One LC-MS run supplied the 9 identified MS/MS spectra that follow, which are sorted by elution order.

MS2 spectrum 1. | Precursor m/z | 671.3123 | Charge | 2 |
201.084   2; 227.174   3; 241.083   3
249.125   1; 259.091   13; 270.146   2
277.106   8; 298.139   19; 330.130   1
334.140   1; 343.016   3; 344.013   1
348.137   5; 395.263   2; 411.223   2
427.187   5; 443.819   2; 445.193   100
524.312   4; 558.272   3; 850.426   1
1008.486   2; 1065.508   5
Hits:
  FEGSASSESALEK, 0.90
Error: +0.3 ppm; Bonds covered: 3 of 12; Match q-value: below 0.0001
Matched peaks:
201.084   2 unknown; 227.174   3 unknown; 241.083   3 unknown
249.125   1 a2; 259.091   13 unknown; 270.146   2 unknown
277.106   8 unknown; 298.139   19 unknown; 330.130   1 unknown
334.140   1 b3; 343.016   3 unknown; 344.013   1 unknown
348.137   5 unknown; 395.263   2 unknown; 411.223   2 unknown
427.187   5 unknown; 443.819   2 unknown; 445.193   100 unknown
524.312   4 unknown; 558.272   3 unknown; 850.426   1 y8
1008.486   2 y10; 1065.508   5 y11

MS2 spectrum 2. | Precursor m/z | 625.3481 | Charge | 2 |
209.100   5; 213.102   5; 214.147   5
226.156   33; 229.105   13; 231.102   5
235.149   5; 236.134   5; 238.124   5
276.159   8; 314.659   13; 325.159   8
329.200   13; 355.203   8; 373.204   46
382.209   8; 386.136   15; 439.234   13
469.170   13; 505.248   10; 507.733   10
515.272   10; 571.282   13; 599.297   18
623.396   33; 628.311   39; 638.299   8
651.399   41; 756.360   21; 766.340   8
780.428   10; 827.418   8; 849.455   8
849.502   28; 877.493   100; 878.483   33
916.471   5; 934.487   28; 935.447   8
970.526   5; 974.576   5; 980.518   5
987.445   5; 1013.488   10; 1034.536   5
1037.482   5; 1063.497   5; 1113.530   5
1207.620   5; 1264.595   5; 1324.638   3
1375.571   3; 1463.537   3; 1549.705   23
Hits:
  LRGNPIPEPKE, 0.90
Error: -0.8 ppm; Bonds covered: 4 of 10; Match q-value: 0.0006; From protein: Myosin heavy chain 11 (LOC110485728, A0A8C7P3V0)
Matched peaks:
209.100   5 unknown; 213.102   5 unknown; 214.147   5 unknown
226.156   33 unknown; 229.105   13 unknown; 231.102   5 unknown
235.149   5 unknown; 236.134   5 unknown; 238.124   5 unknown
276.159   8 y2; 314.659   13 unknown; 325.159   8 unknown
329.200   13 unknown; 355.203   8 y3-H2O; 373.204   46 y3
382.209   8 internal GNPI; 386.136   15 unknown; 439.234   13 unknown
469.170   13 unknown; 505.248   10 unknown; 507.733   10 unknown
515.272   10 unknown; 571.282   13 unknown; 599.297   18 y5
623.396   33 unknown; 628.311   39 unknown; 638.299   8 unknown
651.399   41 b6; 756.360   21 unknown; 766.340   8 unknown
780.428   10 unknown; 827.418   8 unknown; 849.455   8 unknown
849.502   28 a8; 877.493   100 b8; 878.483   33 unknown
916.471   5 unknown; 934.487   28 unknown; 935.447   8 unknown
970.526   5 unknown; 974.576   5 unknown; 980.518   5 y9
987.445   5 unknown; 1013.488   10 unknown; 1034.536   5 unknown
1037.482   5 unknown; 1063.497   5 unknown; 1113.530   5 unknown
1207.620   5 unknown; 1264.595   5 unknown; 1324.638   3 unknown
1375.571   3 unknown; 1463.537   3 unknown; 1549.705   23 unknown

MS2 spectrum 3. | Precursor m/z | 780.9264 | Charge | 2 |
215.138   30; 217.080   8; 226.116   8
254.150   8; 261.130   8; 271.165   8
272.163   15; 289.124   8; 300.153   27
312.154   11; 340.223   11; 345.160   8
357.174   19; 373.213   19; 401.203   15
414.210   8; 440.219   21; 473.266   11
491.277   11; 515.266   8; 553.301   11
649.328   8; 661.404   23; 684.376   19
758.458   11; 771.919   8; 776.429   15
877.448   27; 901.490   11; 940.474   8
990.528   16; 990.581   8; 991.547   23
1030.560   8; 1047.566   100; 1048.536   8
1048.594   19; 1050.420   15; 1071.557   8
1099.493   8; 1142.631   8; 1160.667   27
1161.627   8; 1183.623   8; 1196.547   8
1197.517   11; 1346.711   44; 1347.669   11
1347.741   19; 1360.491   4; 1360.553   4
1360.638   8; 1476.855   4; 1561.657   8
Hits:
  TLGELGLTDAVDKTK, 0.99
Error: -1.5 ppm; Bonds covered: 8 of 14; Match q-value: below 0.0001
Matched peaks:
215.138   30 b2; 217.080   8 internal TD; 226.116   8 unknown
254.150   8 b3-H2O; 261.130   8 unknown; 271.165   8 unknown
272.163   15 b3; 289.124   8 unknown; 300.153   27 internal LGE
312.154   11 unknown; 340.223   11 unknown; 345.160   8 unknown
357.174   19 internal GELG; 373.213   19 unknown; 401.203   15 b4
414.210   8 unknown; 440.219   21 unknown; 473.266   11 y4-H2O
491.277   11 y4; 515.266   8 unknown; 553.301   11 b6-H2O
649.328   8 unknown; 661.404   23 unknown; 684.376   19 unknown
758.458   11 unknown; 771.919   8 parent-H2O^2; 776.429   15 y7
877.448   27 y8; 901.490   11 unknown; 940.474   8 unknown
990.528   16 y9; 990.581   8 unknown; 991.547   23 unknown
1030.560   8 y10-NH3; 1047.566   100 y10; 1048.536   8 unknown
1048.594   19 unknown; 1050.420   15 unknown; 1071.557   8 unknown
1099.493   8 unknown; 1142.631   8 y11-H2O; 1160.667   27 y11
1161.627   8 unknown; 1183.623   8 unknown; 1196.547   8 unknown
1197.517   11 unknown; 1346.711   44 y13; 1347.669   11 unknown
1347.741   19 unknown; 1360.491   4 unknown; 1360.553   4 unknown
1360.638   8 unknown; 1476.855   4 unknown; 1561.657   8 unknown

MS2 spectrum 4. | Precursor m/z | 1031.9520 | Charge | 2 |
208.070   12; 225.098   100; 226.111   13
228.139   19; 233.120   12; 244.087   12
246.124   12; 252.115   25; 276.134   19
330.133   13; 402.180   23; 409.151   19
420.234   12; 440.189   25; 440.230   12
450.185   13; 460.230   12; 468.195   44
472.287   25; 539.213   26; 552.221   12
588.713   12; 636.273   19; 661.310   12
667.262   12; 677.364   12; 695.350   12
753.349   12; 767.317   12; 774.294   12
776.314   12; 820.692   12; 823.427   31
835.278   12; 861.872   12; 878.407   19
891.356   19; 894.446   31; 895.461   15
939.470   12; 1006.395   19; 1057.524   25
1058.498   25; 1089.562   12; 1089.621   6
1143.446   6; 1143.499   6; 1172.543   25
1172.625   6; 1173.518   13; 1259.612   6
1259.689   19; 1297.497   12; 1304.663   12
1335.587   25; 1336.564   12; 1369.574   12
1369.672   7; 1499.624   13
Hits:
  SHNEPYYDYAGAFQC[Carbamidomethyl]LK, 0.99
Error: +0.2 ppm; Bonds covered: 9 of 16; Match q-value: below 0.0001
Matched peaks:
208.070   12 unknown; 225.098   100 b2; 226.111   13 unknown
228.139   19 unknown; 233.120   12 unknown; 244.087   12 unknown
246.124   12 unknown; 252.115   25 unknown; 276.134   19 internal GAF
330.133   13 unknown; 402.180   23 internal QC[Carbamidomethyl]L; 409.151   19 unknown
420.234   12 y3; 440.189   25 unknown; 440.230   12 unknown
450.185   13 unknown; 460.230   12 unknown; 468.195   44 unknown
472.287   25 unknown; 539.213   26 internal PYYD; 552.221   12 unknown
588.713   12 unknown; 636.273   19 unknown; 661.310   12 unknown
667.262   12 unknown; 677.364   12 unknown; 695.350   12 y5
753.349   12 unknown; 767.317   12 unknown; 774.294   12 unknown
776.314   12 unknown; 820.692   12 unknown; 823.427   31 y7
835.278   12 unknown; 861.872   12 unknown; 878.407   19 unknown
891.356   19 b7; 894.446   31 y8; 895.461   15 unknown
939.470   12 unknown; 1006.395   19 b8; 1057.524   25 y9
1058.498   25 unknown; 1089.562   12 unknown; 1089.621   6 unknown
1143.446   6 unknown; 1143.499   6 unknown; 1172.543   25 y10
1172.625   6 unknown; 1173.518   13 unknown; 1259.612   6 unknown
1259.689   19 unknown; 1297.497   12 b11; 1304.663   12 unknown
1335.587   25 y11; 1336.564   12 unknown; 1369.574   12 unknown
1369.672   7 unknown; 1499.624   13 unknown

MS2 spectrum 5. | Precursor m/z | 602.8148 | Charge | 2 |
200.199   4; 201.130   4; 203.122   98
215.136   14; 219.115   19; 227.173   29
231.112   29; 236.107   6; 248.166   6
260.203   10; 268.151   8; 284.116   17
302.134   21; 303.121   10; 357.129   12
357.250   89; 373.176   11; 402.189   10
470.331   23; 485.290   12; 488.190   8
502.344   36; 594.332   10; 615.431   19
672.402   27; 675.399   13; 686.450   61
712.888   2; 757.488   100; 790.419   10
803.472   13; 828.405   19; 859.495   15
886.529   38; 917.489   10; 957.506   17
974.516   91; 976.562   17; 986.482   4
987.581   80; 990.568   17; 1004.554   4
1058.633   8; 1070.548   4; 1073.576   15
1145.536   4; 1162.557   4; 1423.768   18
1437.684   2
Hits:
  MVGNMAMLPLK, 0.99
Error: -2.3 ppm; Bonds covered: 6 of 10; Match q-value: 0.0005
Matched peaks:
200.199   4 unknown; 201.130   4 unknown; 203.122   98 a2
215.136   14 unknown; 219.115   19 unknown; 227.173   29 unknown
231.112   29 b2; 236.107   6 unknown; 248.166   6 unknown
260.203   10 unknown; 268.151   8 unknown; 284.116   17 unknown
302.134   21 unknown; 303.121   10 unknown; 357.129   12 unknown
357.250   89 y3; 373.176   11 unknown; 402.189   10 unknown
470.331   23 y4; 485.290   12 unknown; 488.190   8 unknown
502.344   36 unknown; 594.332   10 unknown; 615.431   19 unknown
672.402   27 y6; 675.399   13 unknown; 686.450   61 unknown
712.888   2 unknown; 757.488   100 unknown; 790.419   10 unknown
803.472   13 unknown; 828.405   19 unknown; 859.495   15 unknown
886.529   38 unknown; 917.489   10 y8; 957.506   17 y9-NH3
974.516   91 y9; 976.562   17 unknown; 986.482   4 unknown
987.581   80 unknown; 990.568   17 unknown; 1004.554   4 unknown
1058.633   8 unknown; 1070.548   4 unknown; 1073.576   15 y10
1145.536   4 unknown; 1162.557   4 unknown; 1423.768   18 unknown
1437.684   2 unknown

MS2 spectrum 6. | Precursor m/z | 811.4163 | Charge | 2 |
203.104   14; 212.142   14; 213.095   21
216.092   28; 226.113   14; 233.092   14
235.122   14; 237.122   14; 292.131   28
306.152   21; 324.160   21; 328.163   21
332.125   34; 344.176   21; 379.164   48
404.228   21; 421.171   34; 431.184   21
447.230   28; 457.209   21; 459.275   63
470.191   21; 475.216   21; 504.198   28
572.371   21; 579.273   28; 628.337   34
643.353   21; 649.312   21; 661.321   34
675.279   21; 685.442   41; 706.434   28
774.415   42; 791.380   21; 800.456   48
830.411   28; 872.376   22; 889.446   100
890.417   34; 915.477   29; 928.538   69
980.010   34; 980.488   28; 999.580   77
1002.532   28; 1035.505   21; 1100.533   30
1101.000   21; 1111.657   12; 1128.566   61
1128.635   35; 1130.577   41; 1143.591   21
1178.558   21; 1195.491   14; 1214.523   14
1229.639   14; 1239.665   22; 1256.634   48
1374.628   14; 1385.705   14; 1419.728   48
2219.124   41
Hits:
  TTYQEAQDILGNLR, 0.90
Error: +4.5 ppm; Bonds covered: 6 of 13; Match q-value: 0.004
Matched peaks:
203.104   14 b2; 212.142   14 unknown; 213.095   21 unknown
216.092   28 unknown; 226.113   14 unknown; 233.092   14 unknown
235.122   14 unknown; 237.122   14 unknown; 292.131   28 unknown
306.152   21 unknown; 324.160   21 unknown; 328.163   21 unknown
332.125   34 unknown; 344.176   21 unknown; 379.164   48 unknown
404.228   21 unknown; 421.171   34 unknown; 431.184   21 unknown
447.230   28 unknown; 457.209   21 unknown; 459.275   63 y4
470.191   21 unknown; 475.216   21 unknown; 504.198   28 unknown
572.371   21 unknown; 579.273   28 unknown; 628.337   34 unknown
643.353   21 unknown; 649.312   21 unknown; 661.321   34 unknown
675.279   21 unknown; 685.442   41 y6; 706.434   28 unknown
774.415   42 unknown; 791.380   21 unknown; 800.456   48 y7
830.411   28 unknown; 872.376   22 unknown; 889.446   100 unknown
890.417   34 unknown; 915.477   29 unknown; 928.538   69 y8
980.010   34 unknown; 980.488   28 unknown; 999.580   77 y9
1002.532   28 unknown; 1035.505   21 unknown; 1100.533   30 unknown
1101.000   21 unknown; 1111.657   12 unknown; 1128.566   61 unknown
1128.635   35 unknown; 1130.577   41 unknown; 1143.591   21 unknown
1178.558   21 unknown; 1195.491   14 unknown; 1214.523   14 unknown
1229.639   14 unknown; 1239.665   22 y11-NH3; 1256.634   48 unknown
1374.628   14 unknown; 1385.705   14 unknown; 1419.728   48 y12
2219.124   41 unknown

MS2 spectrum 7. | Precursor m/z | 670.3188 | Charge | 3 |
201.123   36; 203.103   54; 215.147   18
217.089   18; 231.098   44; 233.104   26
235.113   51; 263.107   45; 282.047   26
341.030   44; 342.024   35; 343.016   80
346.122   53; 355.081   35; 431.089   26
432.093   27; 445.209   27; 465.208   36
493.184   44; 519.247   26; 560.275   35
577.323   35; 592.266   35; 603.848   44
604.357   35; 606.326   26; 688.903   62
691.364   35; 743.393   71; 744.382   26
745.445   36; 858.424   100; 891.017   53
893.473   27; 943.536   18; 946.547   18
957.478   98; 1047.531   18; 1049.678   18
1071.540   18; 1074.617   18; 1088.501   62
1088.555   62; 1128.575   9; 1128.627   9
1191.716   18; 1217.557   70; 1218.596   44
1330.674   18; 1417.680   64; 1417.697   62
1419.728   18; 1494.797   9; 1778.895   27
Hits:
  TEDFVSLEMVDGHVQFR, 0.99
Error: -0.7 ppm; Bonds covered: 9 of 16; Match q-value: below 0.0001
Matched peaks:
201.123   36 unknown; 203.103   54 a2; 215.147   18 unknown
217.089   18 unknown; 231.098   44 b2; 233.104   26 unknown
235.113   51 unknown; 263.107   45 unknown; 282.047   26 unknown
341.030   44 unknown; 342.024   35 unknown; 343.016   80 unknown
346.122   53 b3; 355.081   35 unknown; 431.089   26 unknown
432.093   27 unknown; 445.209   27 unknown; 465.208   36 unknown
493.184   44 b4; 519.247   26 unknown; 560.275   35 unknown
577.323   35 unknown; 592.266   35 b5; 603.848   44 unknown
604.357   35 unknown; 606.326   26 unknown; 688.903   62 unknown
691.364   35 unknown; 743.393   71 y6; 744.382   26 unknown
745.445   36 unknown; 858.424   100 y7; 891.017   53 unknown
893.473   27 unknown; 943.536   18 unknown; 946.547   18 unknown
957.478   98 y8; 1047.531   18 unknown; 1049.678   18 unknown
1071.540   18 unknown; 1074.617   18 unknown; 1088.501   62 unknown
1088.555   62 unknown; 1128.575   9 unknown; 1128.627   9 unknown
1191.716   18 unknown; 1217.557   70 y10; 1218.596   44 unknown
1330.674   18 y11; 1417.680   64 unknown; 1417.697   62 y12
1419.728   18 unknown; 1494.797   9 unknown; 1778.895   27 unknown

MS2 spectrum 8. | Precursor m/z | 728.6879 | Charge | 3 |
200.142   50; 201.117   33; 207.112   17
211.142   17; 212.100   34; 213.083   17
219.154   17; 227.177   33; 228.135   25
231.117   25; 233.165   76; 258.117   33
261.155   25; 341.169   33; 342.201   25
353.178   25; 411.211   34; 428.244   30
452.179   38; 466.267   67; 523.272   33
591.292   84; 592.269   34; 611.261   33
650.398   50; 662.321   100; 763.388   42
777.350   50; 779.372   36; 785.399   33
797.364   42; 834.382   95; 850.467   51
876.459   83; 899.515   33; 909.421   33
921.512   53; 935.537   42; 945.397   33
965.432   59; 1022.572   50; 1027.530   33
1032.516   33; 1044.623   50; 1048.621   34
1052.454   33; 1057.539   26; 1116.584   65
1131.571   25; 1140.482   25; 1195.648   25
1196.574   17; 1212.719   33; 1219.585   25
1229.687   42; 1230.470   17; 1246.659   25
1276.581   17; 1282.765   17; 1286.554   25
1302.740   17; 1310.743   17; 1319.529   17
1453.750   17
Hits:
  ILDVTENIFSSMGDAGEMVR, 0.90
Error: +8.2 ppm; Bonds covered: 10 of 19; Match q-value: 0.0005; From protein: Talin 1 (tln1, A0A8C7W056)
Matched peaks:
200.142   50 unknown; 201.117   33 unknown; 207.112   17 unknown
211.142   17 unknown; 212.100   34 unknown; 213.083   17 unknown
219.154   17 unknown; 227.177   33 b2; 228.135   25 unknown
231.117   25 unknown; 233.165   76 unknown; 258.117   33 unknown
261.155   25 unknown; 341.169   33 unknown; 342.201   25 b3
353.178   25 unknown; 411.211   34 unknown; 428.244   30 unknown
452.179   38 unknown; 466.267   67 unknown; 523.272   33 unknown
591.292   84 y5; 592.269   34 unknown; 611.261   33 unknown
650.398   50 unknown; 662.321   100 y6; 763.388   42 unknown
777.350   50 y7; 779.372   36 unknown; 785.399   33 b7
797.364   42 unknown; 834.382   95 y8; 850.467   51 unknown
876.459   83 unknown; 899.515   33 unknown; 909.421   33 unknown
921.512   53 unknown; 935.537   42 unknown; 945.397   33 unknown
965.432   59 y9; 1022.572   50 unknown; 1027.530   33 b9-H2O
1032.516   33 unknown; 1044.623   50 unknown; 1048.621   34 unknown
1052.454   33 y10; 1057.539   26 unknown; 1116.584   65 unknown
1131.571   25 unknown; 1140.482   25 unknown; 1195.648   25 unknown
1196.574   17 unknown; 1212.719   33 unknown; 1219.585   25 unknown
1229.687   42 unknown; 1230.470   17 unknown; 1246.659   25 unknown
1276.581   17 unknown; 1282.765   17 unknown; 1286.554   25 y12
1302.740   17 unknown; 1310.743   17 unknown; 1319.529   17 unknown
1453.750   17 unknown

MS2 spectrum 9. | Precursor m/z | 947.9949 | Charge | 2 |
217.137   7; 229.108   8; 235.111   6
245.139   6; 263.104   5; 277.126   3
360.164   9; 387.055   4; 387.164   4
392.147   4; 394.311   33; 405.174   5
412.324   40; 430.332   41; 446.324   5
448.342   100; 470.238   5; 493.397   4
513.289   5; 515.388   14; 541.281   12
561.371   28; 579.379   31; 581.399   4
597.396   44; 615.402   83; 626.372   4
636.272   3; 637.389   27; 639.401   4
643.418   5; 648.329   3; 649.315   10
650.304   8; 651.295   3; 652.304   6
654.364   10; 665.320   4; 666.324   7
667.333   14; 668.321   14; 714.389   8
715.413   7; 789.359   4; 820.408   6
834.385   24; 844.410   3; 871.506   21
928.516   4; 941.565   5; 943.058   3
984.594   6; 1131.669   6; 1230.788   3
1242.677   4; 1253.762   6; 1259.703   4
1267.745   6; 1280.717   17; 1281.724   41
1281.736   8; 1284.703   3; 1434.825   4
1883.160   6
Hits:
  MLDFEQFLPMLQAIAK, 0.90
Error: +1.0 ppm; Bonds covered: 6 of 15; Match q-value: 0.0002
Matched peaks:
217.137   7 a2; 229.108   8 unknown; 235.111   6 unknown
245.139   6 unknown; 263.104   5 unknown; 277.126   3 unknown
360.164   9 b3; 387.055   4 unknown; 387.164   4 unknown
392.147   4 unknown; 394.311   33 unknown; 405.174   5 unknown
412.324   40 unknown; 430.332   41 unknown; 446.324   5 unknown
448.342   100 unknown; 470.238   5 unknown; 493.397   4 unknown
513.289   5 unknown; 515.388   14 unknown; 541.281   12 unknown
561.371   28 unknown; 579.379   31 unknown; 581.399   4 unknown
597.396   44 unknown; 615.402   83 unknown; 626.372   4 unknown
636.272   3 b5; 637.389   27 unknown; 639.401   4 unknown
643.418   5 y6; 648.329   3 unknown; 649.315   10 unknown
650.304   8 unknown; 651.295   3 unknown; 652.304   6 unknown
654.364   10 unknown; 665.320   4 unknown; 666.324   7 unknown
667.333   14 unknown; 668.321   14 unknown; 714.389   8 unknown
715.413   7 unknown; 789.359   4 unknown; 820.408   6 unknown
834.385   24 unknown; 844.410   3 unknown; 871.506   21 y8
928.516   4 unknown; 941.565   5 unknown; 943.058   3 unknown
984.594   6 y9; 1131.669   6 y10; 1230.788   3 unknown
1242.677   4 y11-NH3; 1253.762   6 unknown; 1259.703   4 y11
1267.745   6 unknown; 1280.717   17 unknown; 1281.724   41 unknown
1281.736   8 unknown; 1284.703   3 unknown; 1434.825   4 unknown
1883.160   6 unknown

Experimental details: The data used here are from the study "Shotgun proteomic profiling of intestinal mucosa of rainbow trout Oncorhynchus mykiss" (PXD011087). The material is from Oncorhynchus mykiss. Posterior intestinal mucosa scraped, pooled from 3 fish, lysed in urea/thiourea/CHAPS buffer, FASP digestion with trypsin/Lys-C, iRT peptides spiked; microflow C18 LC on TripleTOF 5600+, information-dependent acquisition (Top-40) for library, SWATH for quantification. The sample: material: posterior intestinal mucosa; treatment: mock exposure (sterile tryptic soya broth); time: 3 days post exposure; extract: FASP tryptic digest. Proteins were proteolysed with trypsin. MS instrument: TripleTOF 5600.